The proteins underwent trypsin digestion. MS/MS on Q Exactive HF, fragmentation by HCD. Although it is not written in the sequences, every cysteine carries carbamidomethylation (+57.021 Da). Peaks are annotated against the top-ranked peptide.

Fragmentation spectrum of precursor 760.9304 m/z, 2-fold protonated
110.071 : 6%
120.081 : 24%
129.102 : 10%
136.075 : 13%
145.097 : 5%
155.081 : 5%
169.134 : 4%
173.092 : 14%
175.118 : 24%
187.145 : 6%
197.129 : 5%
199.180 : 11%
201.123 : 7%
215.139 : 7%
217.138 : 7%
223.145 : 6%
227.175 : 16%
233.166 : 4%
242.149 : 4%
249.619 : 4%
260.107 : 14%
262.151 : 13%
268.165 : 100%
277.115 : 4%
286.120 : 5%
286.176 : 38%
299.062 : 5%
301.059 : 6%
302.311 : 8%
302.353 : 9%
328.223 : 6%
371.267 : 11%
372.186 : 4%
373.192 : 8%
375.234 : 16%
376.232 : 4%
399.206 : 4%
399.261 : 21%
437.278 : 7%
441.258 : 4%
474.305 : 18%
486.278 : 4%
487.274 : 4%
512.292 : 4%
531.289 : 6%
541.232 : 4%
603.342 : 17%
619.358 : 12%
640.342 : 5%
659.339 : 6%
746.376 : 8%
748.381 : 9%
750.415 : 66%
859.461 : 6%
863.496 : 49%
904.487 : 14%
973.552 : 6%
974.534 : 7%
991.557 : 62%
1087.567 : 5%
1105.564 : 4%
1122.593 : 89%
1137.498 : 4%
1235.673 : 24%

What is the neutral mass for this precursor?
In daltons, 1519.846, from (m/z − 1.00728) × 2.

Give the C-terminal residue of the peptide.
Arginine, symbol R.

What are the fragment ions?
y1: 175.118
y2: 262.151
y3: 375.234
y4: 474.305
y5: 603.342
y6: 750.415
y7: 863.496
y8: 991.557
y9: 1122.593
y10: 1235.673
b2: 173.092
b3: 286.176
b4: 399.261
y8-H2O: 973.552
y8-NH3: 974.534
y8-H2O^2: 487.274
y9-NH3: 1105.564
b2-H2O: 155.081
b3-H2O: 268.165
b5-H2O: 512.292
b6-H2O: 640.342
a2: 145.097
a4: 371.267
int(TL-CO): 187.145
int(TL-H2O): 197.129
int(LL-CO): 199.180
int(LS): 201.123
int(TL): 215.139
int(LL): 227.175
int(QI): 242.149
int(MQ): 260.107
int(TLL): 328.223
int(LMQ): 373.192
int(LLMQ): 486.278
imm(F): 120.081

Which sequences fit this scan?
#1 ATLLMQIFEVLSR 99%

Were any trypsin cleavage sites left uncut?
It has none.

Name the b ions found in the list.
b2, b3 and b4.

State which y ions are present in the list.
y1, y2, y3, y4, y5, y6, y7, y8, y9 and y10.

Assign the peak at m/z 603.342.
The peak at m/z 603.342 is assigned to y5, which represents the last 5 residues (EVLSR), charge 1+.